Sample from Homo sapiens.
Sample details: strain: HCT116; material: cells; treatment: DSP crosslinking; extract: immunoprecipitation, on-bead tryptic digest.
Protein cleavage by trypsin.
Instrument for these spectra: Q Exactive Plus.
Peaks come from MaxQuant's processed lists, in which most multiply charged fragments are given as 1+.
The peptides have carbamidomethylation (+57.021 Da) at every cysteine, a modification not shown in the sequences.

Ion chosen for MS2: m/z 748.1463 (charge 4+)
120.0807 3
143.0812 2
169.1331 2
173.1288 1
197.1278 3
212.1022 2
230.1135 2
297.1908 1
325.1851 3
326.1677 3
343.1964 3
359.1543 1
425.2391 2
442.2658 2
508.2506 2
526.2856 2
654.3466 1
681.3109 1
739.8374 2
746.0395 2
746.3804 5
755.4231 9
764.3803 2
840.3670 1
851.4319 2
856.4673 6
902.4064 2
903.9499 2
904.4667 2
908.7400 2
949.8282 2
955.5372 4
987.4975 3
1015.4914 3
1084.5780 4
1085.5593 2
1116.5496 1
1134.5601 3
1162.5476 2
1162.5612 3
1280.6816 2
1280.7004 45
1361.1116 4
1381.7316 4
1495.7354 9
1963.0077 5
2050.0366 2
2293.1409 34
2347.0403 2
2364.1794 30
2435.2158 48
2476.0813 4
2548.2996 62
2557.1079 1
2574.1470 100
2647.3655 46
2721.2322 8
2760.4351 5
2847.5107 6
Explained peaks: 508.2506 is y4, 654.3466 is y12^2+, 903.9499 is y17^2+, 1963.0077 is y18 +R, 2050.0366 is y19 +S, 746.0395 is y20^3+ +W, 2293.1409 is y21 +G, 2364.1794 is y22 +A, 2435.2158 is y23 +A, 2548.2996 is y24 +L, 2647.3655 is y25 +V, 2760.4351 is y26 +I, 2847.5107 is y27 +S, 949.8282 is y27^3+, 143.0812 is b2 +AA, 230.1135 is b3 +S, 343.1964 is b4 +I, 442.2658 is b5 +V, 1280.7004 is b13, 212.1022 is b3-18, 325.1851 is b4-18, 120.0807 is Imm-F
Assignment: AASIVLAAGWSRPETATPPSRPPPAEGFR - 99%
Modified residues: none
Monoisotopic mass: 2988.5570 Da
Precursor error: -0.3 ppm
Backbone bonds with an ion: 14 of 28
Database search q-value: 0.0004
Order taken from the database: E14-T17, P18-A25, E26-R29